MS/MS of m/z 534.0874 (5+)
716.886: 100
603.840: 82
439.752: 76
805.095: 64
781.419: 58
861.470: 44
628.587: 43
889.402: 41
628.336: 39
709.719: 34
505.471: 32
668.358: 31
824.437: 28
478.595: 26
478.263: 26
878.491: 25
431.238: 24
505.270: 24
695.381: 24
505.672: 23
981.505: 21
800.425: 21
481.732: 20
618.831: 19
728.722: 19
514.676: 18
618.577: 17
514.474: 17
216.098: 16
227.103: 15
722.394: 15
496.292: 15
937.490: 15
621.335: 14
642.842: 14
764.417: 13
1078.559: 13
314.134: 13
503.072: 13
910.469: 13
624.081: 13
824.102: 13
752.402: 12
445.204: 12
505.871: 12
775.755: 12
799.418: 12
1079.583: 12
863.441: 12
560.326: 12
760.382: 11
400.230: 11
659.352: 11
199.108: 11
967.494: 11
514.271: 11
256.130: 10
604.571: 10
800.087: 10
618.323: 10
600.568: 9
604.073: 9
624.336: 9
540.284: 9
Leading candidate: (cam)-VPASQPRPESKPESQIPPQRPQR
P(correct): 0.70
Competing matches: none
Measured neutral mass: 2665.401 Da
What each peak is: 199.108 = internal PE-CO; 216.098 = internal SQ; 227.103 = internal PE; 256.130 = internal PAS; 314.134 = internal PES; 400.230 = y3; 431.238 = y7-NH3(2+); 439.752 = y7(2+); 478.263 = y12(3+); 478.595 = y12(3+)+i; 496.292 = y8(2+); 540.284 = b5; 560.326 = y9(2+); 603.840 = y10(2+); 659.352 = y11-H2O(2+); 668.358 = y11(2+); 695.381 = internal PRPESK; 709.719 = y18(3+); 716.886 = y12(2+); 752.402 = y19(3+); 764.417 = y6-NH3; 781.419 = y20(3+); 805.095 = y21(3+); 824.437 = y14(2+); 861.470 = y7-NH3; 878.491 = y7; 937.490 = y16(2+)

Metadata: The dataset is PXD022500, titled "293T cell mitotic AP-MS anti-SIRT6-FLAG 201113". Sampled organism(s): Homo sapiens. Conditions of this sample: strain: HEK293T; material: cells; treatment: paclitaxel (mitotic arrest); time: mitosis; medium: DMEM with 10% fetal bovine serum; extract: anti-FLAG immunoprecipitation, in-gel digest. Digested with trypsin. The spectra come from Q Exactive HF, and fragmentation was by HCD.